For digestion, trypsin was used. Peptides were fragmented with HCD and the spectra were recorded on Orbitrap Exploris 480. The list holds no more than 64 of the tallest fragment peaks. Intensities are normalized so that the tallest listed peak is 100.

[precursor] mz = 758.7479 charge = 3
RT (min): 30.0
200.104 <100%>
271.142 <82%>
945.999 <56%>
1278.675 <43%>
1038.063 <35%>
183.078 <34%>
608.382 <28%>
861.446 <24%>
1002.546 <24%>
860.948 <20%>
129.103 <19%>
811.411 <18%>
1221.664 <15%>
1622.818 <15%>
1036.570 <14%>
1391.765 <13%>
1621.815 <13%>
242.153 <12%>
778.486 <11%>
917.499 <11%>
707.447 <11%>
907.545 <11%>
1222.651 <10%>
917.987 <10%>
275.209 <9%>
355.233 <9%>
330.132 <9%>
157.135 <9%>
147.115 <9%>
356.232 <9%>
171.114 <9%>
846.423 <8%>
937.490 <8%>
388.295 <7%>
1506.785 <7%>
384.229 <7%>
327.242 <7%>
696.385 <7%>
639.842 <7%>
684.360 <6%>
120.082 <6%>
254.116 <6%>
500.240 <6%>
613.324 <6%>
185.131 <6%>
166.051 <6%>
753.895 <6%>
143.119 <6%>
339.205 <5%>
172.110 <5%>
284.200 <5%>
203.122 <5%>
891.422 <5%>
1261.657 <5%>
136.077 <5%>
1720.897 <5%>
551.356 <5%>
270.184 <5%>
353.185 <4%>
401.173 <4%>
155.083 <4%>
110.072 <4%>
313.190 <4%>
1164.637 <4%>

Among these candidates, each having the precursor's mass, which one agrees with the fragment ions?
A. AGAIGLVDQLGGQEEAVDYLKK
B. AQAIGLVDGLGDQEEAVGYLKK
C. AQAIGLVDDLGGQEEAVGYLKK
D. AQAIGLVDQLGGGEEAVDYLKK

Candidate C: AQAIGLVDDLGGQEEAVGYLKK. Matched b and y ions stand at 8 for A, 22 for B, 27 for C and 17 for D.

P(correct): 0.90
Annotated peaks: [(129.10, "y1-18"), (136.08, "Y immonium"), (143.12, "IG-28 internal"), (147.12, "y1"), (157.14, "AI-28 internal"), (171.11, "IG internal"), (172.11, "a2"), (183.08, "b2-17"), (185.13, "AI internal"), (200.10, "b2"), (242.15, "AIG internal"), (254.12, "b3-17"), (270.18, "GLV internal"), (271.14, "b3"), (275.21, "y2"), (284.20, "IGL internal"), (313.19, "QAI internal"), (330.13, "VDD internal"), (355.23, "AIGL internal"), (356.23, "a4"), (384.23, "b4"), (388.30, "y3"), (551.36, "y4"), (608.38, "y5"), (639.84, "y12(2+)"), (696.39, "y13(2+)"), (707.45, "y6"), (753.90, "y14(2+)"), (778.49, "y7"), (811.41, "y15(2+)"), (860.95, "y16(2+)"), (861.45, "y16(2+) M+1"), (907.55, "y8"), (917.50, "y17(2+)"), (937.49, "y18-17(2+)"), (946.00, "y18(2+)"), (1002.55, "y19(2+)"), (1036.57, "y9"), (1038.06, "y20(2+)"), (1164.64, "y10"), (1221.66, "y11"), (1261.66, "y12-17"), (1278.68, "y12"), (1391.77, "y13"), (1506.79, "y14"), (1621.82, "y15"), (1622.82, "y15 M+1"), (1720.90, "y16")]